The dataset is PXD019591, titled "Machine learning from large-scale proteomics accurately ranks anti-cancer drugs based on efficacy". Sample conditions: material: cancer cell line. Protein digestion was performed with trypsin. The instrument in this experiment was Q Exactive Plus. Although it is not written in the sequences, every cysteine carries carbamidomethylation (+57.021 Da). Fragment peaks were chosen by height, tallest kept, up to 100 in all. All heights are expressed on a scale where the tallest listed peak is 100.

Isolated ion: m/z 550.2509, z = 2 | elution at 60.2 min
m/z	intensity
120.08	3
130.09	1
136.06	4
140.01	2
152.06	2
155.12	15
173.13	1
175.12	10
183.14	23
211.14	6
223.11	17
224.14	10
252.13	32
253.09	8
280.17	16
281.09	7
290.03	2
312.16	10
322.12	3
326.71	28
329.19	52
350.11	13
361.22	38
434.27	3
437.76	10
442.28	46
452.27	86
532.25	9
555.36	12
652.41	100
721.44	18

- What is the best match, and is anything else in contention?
  1) S[Phospho]LS[Phospho]PILPGR (confidence 0.99)

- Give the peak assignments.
  140.01 -> a1; 175.12 -> y1; 211.14 -> internal-PI; 253.09 -> a2; 281.09 -> b2; 312.16 -> y3-NH3; 326.71 -> y6++; 329.19 -> y3; 350.11 -> b3-H3PO4; 361.22 -> y7-H3PO4++; 442.28 -> y4; 555.36 -> y5; 652.41 -> y6; 721.44 -> y7-H3PO4

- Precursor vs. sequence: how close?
  Against the calculated m/z of 550.2511, the error is -0.3 ppm.

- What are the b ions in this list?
  b2.

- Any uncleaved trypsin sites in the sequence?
  The peptide contains none.